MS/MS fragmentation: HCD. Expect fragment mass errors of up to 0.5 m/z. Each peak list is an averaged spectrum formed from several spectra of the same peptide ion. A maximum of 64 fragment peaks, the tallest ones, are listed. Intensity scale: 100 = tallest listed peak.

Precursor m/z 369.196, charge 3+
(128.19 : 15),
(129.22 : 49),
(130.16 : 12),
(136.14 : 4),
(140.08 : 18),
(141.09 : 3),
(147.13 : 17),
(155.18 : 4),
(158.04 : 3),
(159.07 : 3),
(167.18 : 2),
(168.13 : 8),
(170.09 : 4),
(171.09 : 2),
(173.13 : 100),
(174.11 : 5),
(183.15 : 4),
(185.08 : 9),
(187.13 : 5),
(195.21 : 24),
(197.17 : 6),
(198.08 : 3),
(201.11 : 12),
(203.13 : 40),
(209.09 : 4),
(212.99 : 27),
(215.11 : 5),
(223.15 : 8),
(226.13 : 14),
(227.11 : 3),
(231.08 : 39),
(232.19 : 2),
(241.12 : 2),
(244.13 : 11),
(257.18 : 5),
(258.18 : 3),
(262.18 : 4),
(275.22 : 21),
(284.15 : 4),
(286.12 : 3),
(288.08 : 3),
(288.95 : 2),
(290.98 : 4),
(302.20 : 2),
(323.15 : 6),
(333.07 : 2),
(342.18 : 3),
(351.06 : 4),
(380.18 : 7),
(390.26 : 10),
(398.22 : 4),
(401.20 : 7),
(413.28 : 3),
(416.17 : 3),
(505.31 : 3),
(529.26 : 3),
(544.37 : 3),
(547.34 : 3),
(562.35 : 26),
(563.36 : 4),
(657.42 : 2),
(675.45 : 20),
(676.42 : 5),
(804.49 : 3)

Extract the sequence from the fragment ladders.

A neutral mass of 1104.566 Da follows from the precursor at m/z 369.196 with charge 3+.

The y-ion series, read from the C-terminus, with a start of 19.018 (water plus a proton):
y1 147.13: +128.11 = K/Q
y2 275.22: +128.09 = K/Q
y3 390.26: +115.04 = D
y4 505.31: +115.05 = D
y5 562.35: +57.04 = G
y6 675.45: +113.10 = L/I
y7 804.49: +129.04 = E
From the end of the y ladder to the whole peptide (MH+): 301.08 = possibly D + W (order not shown)

b ions: N-terminus first, starting mass one proton (1.007):
b2 201.11: +200.10 = possibly A + E, or C + P, or L/I + S, or T + V (order not shown)
b3 302.20: +101.09 = T

That gives [200.10]TELGDD(K/Q)(K/Q); these steps do not settle the rest. Leu and Ile weigh the same, so both are written L.

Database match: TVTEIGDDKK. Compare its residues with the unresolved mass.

- TV: calculated 200.116, observed 200.10
Its calculated mass is 1104.566 Da, and the precursor gives 1104.566.

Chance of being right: 99%
What each peak is: 147.13 (y1) | 275.22 (y2) | 390.26 (y3) | 505.31 (y4) | 562.35 (y5) | 675.45 (y6) | 226.13 (y6+++) | 804.49 (y7) | 201.11 (b2) | 302.20 (b3) | 416.17 (b8++) | 257.18 (y2-H2O) | 183.15 (b2-H2O) | 284.15 (b3-H2O) | 173.13 (a2) | 563.36 (y5 isotope) | 676.42 (y6 isotope)